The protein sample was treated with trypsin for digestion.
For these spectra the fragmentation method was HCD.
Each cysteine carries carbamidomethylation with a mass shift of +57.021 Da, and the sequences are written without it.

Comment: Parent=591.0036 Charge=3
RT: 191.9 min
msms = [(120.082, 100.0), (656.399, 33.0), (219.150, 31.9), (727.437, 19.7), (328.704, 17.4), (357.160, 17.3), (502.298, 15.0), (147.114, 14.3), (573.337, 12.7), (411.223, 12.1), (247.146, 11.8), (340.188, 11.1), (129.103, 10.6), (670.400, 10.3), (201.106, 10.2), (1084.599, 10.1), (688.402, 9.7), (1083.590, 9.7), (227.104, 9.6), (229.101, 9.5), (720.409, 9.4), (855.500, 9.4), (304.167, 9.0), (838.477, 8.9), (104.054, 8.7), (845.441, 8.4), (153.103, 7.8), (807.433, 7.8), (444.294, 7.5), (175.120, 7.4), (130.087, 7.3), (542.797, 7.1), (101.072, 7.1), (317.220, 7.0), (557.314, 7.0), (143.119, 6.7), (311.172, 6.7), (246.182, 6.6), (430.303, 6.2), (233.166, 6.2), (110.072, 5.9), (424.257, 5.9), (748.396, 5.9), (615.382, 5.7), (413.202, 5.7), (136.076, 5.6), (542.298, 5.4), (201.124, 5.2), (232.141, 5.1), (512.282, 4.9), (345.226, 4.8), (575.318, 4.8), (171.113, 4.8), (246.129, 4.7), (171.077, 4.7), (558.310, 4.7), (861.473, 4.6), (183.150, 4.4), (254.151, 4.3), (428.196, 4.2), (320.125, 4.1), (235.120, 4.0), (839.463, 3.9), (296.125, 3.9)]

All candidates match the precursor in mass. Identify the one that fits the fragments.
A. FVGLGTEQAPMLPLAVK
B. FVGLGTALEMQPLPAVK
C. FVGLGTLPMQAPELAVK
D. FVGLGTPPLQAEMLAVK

C (FVGLGTLPMQAPELAVK). For the b and y ions, the match counts are 7 for A, 6 for B, 14 for C and 7 for D.

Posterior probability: 0.99
Ions assigned: 120.082 [imm. F], 656.399 [y6], 219.150 [a2], 727.437 [y7], 328.704 [y6++], 357.160 [int PMQ], 147.114 [y1], 411.223 [int APEL], 247.146 [b2], 340.188 [int PEL], 129.103 [y1-H2O], 670.400 [b7-H2O], 201.106 [int PM-CO], 1084.599 [y10 13C], 688.402 [b7], 1083.590 [y10], 227.104 [int PE], 229.101 [int PM], 855.500 [y8], 304.167 [b3], 838.477 [y8-NH3], 104.054 [imm. M], 130.087 [y1-NH3], 542.797 [y10++ 13C], 101.072 [imm. Q], 317.220 [y3], 557.314 [b6-H2O], 143.119 [int GL-CO], 246.182 [y2], 430.303 [y4], 542.298 [y10++], 575.318 [b6], 171.113 [int GL], 428.196 [int PMQA]